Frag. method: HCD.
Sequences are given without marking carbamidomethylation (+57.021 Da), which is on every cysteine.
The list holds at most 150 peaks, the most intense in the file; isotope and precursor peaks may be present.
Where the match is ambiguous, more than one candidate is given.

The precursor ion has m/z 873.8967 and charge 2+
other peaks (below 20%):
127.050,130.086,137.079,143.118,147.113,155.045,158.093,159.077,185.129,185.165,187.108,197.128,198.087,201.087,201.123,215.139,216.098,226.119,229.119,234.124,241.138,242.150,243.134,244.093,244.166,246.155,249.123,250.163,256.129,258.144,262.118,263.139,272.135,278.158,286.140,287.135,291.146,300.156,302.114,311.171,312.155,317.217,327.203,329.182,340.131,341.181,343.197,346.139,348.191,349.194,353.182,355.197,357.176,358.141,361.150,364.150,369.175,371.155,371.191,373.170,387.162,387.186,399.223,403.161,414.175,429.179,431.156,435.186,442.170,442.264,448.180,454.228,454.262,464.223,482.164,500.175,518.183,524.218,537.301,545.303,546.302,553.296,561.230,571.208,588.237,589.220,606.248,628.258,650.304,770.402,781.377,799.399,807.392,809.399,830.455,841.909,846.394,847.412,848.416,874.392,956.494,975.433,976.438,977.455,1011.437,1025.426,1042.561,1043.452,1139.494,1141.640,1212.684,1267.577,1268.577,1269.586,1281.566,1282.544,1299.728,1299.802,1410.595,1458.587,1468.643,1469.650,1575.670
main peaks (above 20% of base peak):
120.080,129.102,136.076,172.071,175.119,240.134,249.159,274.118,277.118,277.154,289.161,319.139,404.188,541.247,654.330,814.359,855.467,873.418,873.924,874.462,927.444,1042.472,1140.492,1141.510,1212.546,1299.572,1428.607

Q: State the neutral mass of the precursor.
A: Mass (neutral) 1745.779 Da, computed as (m/z − 1.00728) × 2.

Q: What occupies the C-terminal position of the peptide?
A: R, arginine.

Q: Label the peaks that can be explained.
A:
175.12,y1
289.16,y2
404.19,y3
541.25,y4
654.33,y5
814.36,y6
927.44,y7
464.22,y7^2
1042.47,y8
650.30,y11^2
172.07,b2
319.14,b3
448.18,b4
606.25,b6
158.09,y1-17
272.14,y2-17
387.16,y3-17
524.22,y4-17
155.05,b2-17
302.11,b3-17
431.16,b4-17
518.18,b5-17
588.24,b6-18
589.22,b6-17
291.15,a3
240.13,int. SAV-18
258.14,int. SAV
286.14,int. AVD
346.14,int. FES-18
364.15,int. FES
373.17,int. SAVD
387.19,int. ESAV
399.22,int. AVDL
435.19,int. FESA
120.08,Imm-F
241.14,int. SAV-18 13C

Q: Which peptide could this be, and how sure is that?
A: GNFESAVDLCLHDNR (confidence 99%)

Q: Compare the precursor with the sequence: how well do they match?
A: The calculated m/z comes out at 873.8968, for an error of -0.2 ppm.

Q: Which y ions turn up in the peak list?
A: y1, y2, y3, y4, y5, y6, y7, y8 and y11.

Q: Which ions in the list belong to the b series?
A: b2, b3, b4 and b6.